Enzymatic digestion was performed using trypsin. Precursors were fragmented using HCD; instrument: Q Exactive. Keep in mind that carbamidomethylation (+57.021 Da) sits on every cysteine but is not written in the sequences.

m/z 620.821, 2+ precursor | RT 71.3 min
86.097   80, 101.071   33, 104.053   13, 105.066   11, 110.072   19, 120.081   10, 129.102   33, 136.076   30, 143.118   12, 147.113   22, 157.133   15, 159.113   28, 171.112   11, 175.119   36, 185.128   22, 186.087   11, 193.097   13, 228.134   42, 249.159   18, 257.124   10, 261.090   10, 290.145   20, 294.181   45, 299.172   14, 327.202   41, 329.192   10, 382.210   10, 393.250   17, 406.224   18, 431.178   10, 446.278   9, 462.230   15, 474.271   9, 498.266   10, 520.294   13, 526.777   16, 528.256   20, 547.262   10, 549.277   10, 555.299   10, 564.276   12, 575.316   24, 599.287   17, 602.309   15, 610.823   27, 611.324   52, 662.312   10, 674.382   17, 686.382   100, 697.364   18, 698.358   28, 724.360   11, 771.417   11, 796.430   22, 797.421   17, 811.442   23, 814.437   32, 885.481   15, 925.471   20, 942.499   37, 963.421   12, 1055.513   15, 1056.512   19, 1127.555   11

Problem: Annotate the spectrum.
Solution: y1 = 147.113 | y4 = 498.266 | y6 = 697.364 | y7 = 796.430 | y8 = 925.471 | y9 = 1056.512 | y10 = 1127.555 | y10^2 = 564.276 | b2 = 185.128 | y1-18 = 129.102 | a2 = 157.133 | imm L/I = 86.097 | imm Q = 101.071 | imm M = 104.053 | imm H = 110.072

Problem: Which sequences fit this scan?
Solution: IAMEVAQHVDK
Certainty: high
Probably mixed in: LGQGAQPTDVVR, charge 2, m/z 620.84; its peaks: b2 = 171.112 | y1 = 175.119 | b3 = 299.172 | y6 = 686.382 | y7 = 814.437 | y8 = 885.481 | y9 = 942.499